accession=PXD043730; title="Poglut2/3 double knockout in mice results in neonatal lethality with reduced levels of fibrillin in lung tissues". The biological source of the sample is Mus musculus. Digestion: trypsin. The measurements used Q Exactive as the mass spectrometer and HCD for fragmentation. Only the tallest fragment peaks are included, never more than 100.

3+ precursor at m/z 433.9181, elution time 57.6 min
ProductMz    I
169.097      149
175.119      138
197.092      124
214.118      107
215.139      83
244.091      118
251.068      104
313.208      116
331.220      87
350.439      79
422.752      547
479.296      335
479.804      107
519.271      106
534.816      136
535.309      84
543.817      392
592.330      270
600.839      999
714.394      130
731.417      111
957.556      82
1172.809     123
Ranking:
1. VNEILSALERR, 0.99
Modified residues: none; Molecular formula: C55H98N18O18; Intensity explained: 82%; Bonds covered: 7 of 10; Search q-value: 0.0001; Protein: EMILIN-1 (Emilin1, Q99K41); Location: 494-504; Measured neutral mass: 1298.732 Da
Peak assignments:
  600.839 y10++
  422.752 y7++
  543.817 y9++
  479.296 y8++
  592.330 y10-NH3++
  175.119 y1
  534.816 y9-H2O++
  714.394 y6-NH3
  197.092 b2-NH3
  244.091 NE internal
  313.208 y2-H2O
  731.417 y6
  214.118 b2
  331.220 y2
  535.309 y9-NH3++